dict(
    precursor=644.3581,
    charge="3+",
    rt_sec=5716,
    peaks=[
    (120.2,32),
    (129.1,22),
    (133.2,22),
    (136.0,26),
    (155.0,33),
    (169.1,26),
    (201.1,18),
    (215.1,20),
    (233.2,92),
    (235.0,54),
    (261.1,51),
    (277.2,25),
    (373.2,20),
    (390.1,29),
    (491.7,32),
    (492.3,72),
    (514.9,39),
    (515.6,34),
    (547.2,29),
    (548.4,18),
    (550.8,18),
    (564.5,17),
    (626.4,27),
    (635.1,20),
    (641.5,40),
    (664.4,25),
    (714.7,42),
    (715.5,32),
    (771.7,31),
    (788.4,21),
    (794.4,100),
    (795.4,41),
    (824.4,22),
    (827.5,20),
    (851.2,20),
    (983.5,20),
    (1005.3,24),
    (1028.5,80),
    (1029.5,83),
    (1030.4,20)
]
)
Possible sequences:
  IFEIFGPVPHPFYVIR (high)
Modified residues: none | Monoisotopic mass: 1930.0505 Da | Precursor mass error: +1.0 ppm | Matched intensity: 47% | Cleavages seen: 7 of 15 | Protein's organism: Xenopus laevis
Annotation:
| m/z | ion |
|---|---|
| 794.4 | y6+ |
| 1028.5 | y8+ |
| 564.5 | y9++ |
| 641.5 | y11++ |
| 714.7 | y12++ |
| 771.7 | y13++ |
| 261.1 | b2+ |
| 390.1 | b3+ |
| 491.7 | b9-H2O++ |
| 233.2 | a2+ |
| 514.9 | y8++ or y13+++ |
| 120.2 | immonium F |
| 136.0 | immonium Y |
| 795.4 | y6+ M+1 |

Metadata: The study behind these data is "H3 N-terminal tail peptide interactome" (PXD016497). The sample material stems from Xenopus laevis. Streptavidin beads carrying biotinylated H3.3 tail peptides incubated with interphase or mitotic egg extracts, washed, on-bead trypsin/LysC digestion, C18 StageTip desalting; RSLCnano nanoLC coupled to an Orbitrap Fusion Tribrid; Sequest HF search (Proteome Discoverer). Recorded for this sample: material: egg extract; extract: biotinylated H3.3 N-terminal tail peptide pull-down, streptavidin beads. Digestion: trypsin. Fragmentation technique: HCD. MS2 resolution: low (0.5 m/z tolerance).